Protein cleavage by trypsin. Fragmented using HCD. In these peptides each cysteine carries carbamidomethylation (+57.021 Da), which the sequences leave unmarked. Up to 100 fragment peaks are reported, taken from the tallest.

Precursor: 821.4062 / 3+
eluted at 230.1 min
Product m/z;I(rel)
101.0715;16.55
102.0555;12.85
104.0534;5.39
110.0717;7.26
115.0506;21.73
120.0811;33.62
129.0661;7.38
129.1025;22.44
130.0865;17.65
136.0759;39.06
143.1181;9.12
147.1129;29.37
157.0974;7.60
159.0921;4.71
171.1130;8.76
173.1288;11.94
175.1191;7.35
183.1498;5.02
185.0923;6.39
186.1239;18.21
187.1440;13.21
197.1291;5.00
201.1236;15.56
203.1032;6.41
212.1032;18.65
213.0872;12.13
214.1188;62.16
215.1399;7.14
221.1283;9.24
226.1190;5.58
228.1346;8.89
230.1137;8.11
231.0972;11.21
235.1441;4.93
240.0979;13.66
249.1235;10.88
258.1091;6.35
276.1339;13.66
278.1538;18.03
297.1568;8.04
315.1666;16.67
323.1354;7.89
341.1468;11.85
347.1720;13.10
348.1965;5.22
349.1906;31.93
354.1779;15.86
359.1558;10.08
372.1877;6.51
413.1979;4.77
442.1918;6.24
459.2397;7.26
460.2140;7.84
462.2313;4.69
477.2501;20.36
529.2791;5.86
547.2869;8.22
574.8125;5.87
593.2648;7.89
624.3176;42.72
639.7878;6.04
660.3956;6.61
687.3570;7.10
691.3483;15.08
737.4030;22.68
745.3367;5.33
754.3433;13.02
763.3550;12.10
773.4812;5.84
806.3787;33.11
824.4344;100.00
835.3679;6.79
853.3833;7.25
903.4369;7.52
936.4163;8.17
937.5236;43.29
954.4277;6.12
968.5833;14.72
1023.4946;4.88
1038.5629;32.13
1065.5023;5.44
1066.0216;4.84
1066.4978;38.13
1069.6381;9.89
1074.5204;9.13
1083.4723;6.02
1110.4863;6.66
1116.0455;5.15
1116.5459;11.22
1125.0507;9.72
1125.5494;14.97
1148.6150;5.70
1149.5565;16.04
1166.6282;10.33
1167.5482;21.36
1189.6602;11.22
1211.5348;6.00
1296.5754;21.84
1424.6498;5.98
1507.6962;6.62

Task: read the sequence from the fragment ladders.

The precursor sits at m/z 821.4062 with charge 3+, so the neutral mass is 2461.197 Da.

Start at 19.018 (water plus a proton) and follow the y series from the C-terminus:
y1 147.1129: +128.0951 = K
y2 278.1538: +131.0409 = M
y3 349.1906: +71.0368 = A
y4 477.2501: +128.0595 = Q
y5 624.3176: +147.0675 = F
y6 737.4030: +113.0854 = L/I
y7 824.4344: +87.0314 = S
y8 937.5236: +113.0892 = L/I
y9 1038.5629: +101.0393 = T
y10 1166.6282: +128.0653 = Q
Remaining mass between the last y ion and MH+: 1295.58 = residues not identified by this step

b series, read from the N-terminus, starting from a proton (1.007):
b 115.0506: +114.0433 = possibly N, or G + G
b 214.1188: +99.0682 = V
b 315.1666: +101.0478 = T
b 372.1877: +57.0211 = G
b 691.3483: +319.1606 = a gap consistent with R + Y
b 806.3787: +115.0304 = D
b 903.4369: +97.0582 = P
b 1066.4978: +163.0609 = Y
b 1167.5482: +101.0504 = T
b 1296.5754: +129.0272 = E
b 1424.6498: +128.0744 = Q

These steps get as far as (114.0433 Da)VTG(319.1606 Da)DPYTEQTLSLFQAMK, leaving the gaps open. L = Leu or Ile.

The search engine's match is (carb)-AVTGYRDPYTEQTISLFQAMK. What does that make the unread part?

114.0433 = (carb)-A (calculated 114.043)
319.1606 = YR (calculated 319.164)
Calculated mass 2461.195 Da; observed 2461.197 Da.

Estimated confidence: 0.99
Identified fragments: immonium Q = 101.0715, immonium E = 102.0555, immonium M = 104.0534, b1 = 115.0506, immonium F = 120.0811, y1-H2O = 129.1025, y1-NH3 = 130.0865, immonium Y = 136.0759, y1 = 147.1129, int. VT-CO = 173.1288, int. DP-CO = 185.0923, a2 = 186.1239, int. TI-CO = 187.1440, int. TI-H2O = 197.1291, int. VT = 201.1236, int. TE-CO = 203.1032, int. QT-H2O = 212.1032, int. DP = 213.0872, b2 = 214.1188, int. TI = 215.1399, int. QT = 230.1137, int. TE = 231.0972, int. EQ-H2O = 240.0979, int. EQ = 258.1091, int. FQ = 276.1339, y2 = 278.1538, b3-H2O = 297.1568, b3 = 315.1666, int. TEQ-H2O = 341.1468, int. FQA = 347.1720, y3 = 349.1906, b4-H2O = 354.1779, int. TEQ = 359.1558, b4 = 372.1877, y4-H2O = 459.2397, y4 = 477.2501, y10-H2O++ = 574.8125, y5 = 624.3176, b11-H2O++ = 639.7878, b6 = 691.3483, y6 = 737.4030, b13-H2O++ = 754.3433, b13++ = 763.3550, b7 = 806.3787, y7 = 824.4344, b8 = 903.4369, y8 = 937.5236, y9 = 1038.5629, y18-NH3++ = 1066.0216, b9 = 1066.4978, y18++ = 1074.5204, y19-H2O++ = 1116.0455, y19-NH3++ = 1116.5459, y19++ = 1125.0507, y19++ M+1 = 1125.5494, y10-H2O = 1148.6150, b20-H2O++ = 1149.5565, y10 = 1166.6282, b10 = 1167.5482, b11 = 1296.5754, b12 = 1424.6498, b13-H2O = 1507.6962